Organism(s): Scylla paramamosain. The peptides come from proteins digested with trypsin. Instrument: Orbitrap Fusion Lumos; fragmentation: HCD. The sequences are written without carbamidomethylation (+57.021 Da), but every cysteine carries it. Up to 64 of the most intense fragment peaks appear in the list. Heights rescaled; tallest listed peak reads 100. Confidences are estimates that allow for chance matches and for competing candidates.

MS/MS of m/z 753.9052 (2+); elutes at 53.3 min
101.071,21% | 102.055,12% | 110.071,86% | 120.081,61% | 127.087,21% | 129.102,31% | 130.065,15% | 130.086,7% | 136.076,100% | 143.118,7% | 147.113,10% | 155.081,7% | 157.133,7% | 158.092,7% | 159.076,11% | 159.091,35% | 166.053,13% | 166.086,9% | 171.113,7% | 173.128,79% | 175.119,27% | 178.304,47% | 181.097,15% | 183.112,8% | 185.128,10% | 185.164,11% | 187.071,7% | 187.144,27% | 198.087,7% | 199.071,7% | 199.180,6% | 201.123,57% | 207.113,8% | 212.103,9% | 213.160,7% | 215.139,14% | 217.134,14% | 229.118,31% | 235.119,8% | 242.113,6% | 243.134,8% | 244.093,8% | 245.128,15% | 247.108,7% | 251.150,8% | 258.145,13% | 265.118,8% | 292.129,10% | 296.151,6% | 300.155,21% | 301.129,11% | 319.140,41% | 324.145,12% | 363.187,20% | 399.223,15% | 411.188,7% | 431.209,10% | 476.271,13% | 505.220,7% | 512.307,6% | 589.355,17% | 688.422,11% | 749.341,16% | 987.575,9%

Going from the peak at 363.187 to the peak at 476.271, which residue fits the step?
Observed difference: 113.084. Matching residue: leucine or isoleucine (L/I). Residue mass: 113.084.

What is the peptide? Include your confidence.
* VEYQDALVLLSEK | very strong

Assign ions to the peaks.
101.071 (imm(Q)), 102.055 (imm(E)), 129.102 (y(1)-H2O), 130.086 (y(1)-NH3), 136.076 (imm(Y)), 147.113 (y(1)), 201.123 (a(2)), 229.118 (b(2)), 258.145 (y(2)-H2O), 300.155 (int(DAL)), 363.187 (y(3)), 399.223 (int(DALV)), 476.271 (y(4)), 589.355 (y(5)), 688.422 (y(6)), 987.575 (y(9))